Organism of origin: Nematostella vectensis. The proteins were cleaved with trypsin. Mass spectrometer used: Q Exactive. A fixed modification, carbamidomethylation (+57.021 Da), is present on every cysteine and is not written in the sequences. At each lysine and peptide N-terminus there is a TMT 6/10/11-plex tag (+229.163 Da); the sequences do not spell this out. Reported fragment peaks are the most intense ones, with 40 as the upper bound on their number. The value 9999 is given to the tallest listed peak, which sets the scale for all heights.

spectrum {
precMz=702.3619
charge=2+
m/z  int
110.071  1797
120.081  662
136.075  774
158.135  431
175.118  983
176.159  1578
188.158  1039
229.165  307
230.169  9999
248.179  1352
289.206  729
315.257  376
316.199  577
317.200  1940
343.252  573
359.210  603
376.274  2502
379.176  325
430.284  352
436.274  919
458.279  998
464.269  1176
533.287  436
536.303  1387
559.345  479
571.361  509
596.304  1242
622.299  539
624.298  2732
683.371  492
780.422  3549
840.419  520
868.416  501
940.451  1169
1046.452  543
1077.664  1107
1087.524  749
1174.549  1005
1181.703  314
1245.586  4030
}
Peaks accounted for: 376.274 y1; 536.303 y2; 683.371 y3; 780.422 y4; 940.451 y5; 1087.524 y6; 317.200 b1; 464.269 b2; 624.298 b3; 868.416 b5; 289.206 a1; 436.274 a2; 596.304 a3; 840.419 a5; 120.081 imm. F; 230.169 intact tag
What it could be:
1. SFCPFCK (prob. 99%)
Monoisotopic mass: 1402.7143 Da | Precursor mass error: -3.6 ppm | Explained intensity: 59% | Precursor neutral mass: 1402.709 Da